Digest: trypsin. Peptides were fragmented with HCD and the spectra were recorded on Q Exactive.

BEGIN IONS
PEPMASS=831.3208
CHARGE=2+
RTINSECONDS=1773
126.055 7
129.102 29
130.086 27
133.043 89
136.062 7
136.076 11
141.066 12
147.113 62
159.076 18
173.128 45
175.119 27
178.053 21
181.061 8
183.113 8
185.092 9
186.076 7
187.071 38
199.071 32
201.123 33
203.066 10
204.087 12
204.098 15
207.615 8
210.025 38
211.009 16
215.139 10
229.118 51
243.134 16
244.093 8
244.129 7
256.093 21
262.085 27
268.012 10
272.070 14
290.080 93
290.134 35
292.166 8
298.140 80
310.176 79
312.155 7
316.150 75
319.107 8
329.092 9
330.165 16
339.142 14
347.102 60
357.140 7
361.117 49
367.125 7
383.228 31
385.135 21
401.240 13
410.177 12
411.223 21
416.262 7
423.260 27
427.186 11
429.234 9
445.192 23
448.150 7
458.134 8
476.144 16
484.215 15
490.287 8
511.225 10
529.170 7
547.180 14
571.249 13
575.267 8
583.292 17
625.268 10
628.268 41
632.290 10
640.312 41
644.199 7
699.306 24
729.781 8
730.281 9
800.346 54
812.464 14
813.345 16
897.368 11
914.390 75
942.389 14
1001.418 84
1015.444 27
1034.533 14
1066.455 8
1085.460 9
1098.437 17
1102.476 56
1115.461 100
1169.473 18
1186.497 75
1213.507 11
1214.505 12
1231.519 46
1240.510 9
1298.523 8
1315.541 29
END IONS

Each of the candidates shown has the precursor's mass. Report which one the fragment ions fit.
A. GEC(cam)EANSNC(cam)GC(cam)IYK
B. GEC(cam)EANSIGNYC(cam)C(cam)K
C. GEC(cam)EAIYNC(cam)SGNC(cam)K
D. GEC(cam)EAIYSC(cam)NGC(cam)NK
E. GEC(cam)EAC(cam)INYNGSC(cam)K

(A)

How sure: very strong
Fragment matches:
y9: 1115.461
imm C(cam): 133.043
y8: 1001.418
y2: 310.176
y10: 1186.497
y7: 914.390
y1: 147.113
b3: 347.102
y6: 800.346
int(C(cam)EA): 361.117
y5: 640.312
b2: 187.071
y1-H2O: 129.102
y11: 1315.541
y1-NH3: 130.086
y3: 423.260
a2: 159.076
y10-NH3: 1169.473
y4: 583.292
y9-NH3: 1098.437
b4: 476.144
b5: 547.180
imm Y: 136.076
y12-NH3²⁺ iso1: 730.281
b3-H2O: 329.092
y2-H2O: 292.166
a3: 319.107
y12-NH3²⁺: 729.781
y11-NH3: 1298.523
b4-H2O: 458.134
a4: 448.150
b5-H2O: 529.170
b6-NH3: 644.199